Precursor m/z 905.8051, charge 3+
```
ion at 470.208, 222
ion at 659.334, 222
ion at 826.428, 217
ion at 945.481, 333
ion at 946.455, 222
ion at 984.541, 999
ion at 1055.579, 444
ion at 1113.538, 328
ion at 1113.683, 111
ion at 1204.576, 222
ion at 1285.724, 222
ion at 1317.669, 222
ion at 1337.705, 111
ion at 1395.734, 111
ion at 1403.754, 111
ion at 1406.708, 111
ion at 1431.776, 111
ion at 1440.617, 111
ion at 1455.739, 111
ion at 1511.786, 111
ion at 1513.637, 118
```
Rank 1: AAHPVPGSLDVC[Carbamidomethyl]LITEAPLEEVIER
Reliability: possible
Measured neutral mass: 2714.393 Da
Matched peaks: 659.334: b13(2+); 945.481: b10; 984.541: y8; 1055.579: y9; 1204.576: b12; 1317.669: b13

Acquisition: The protease here was trypsin.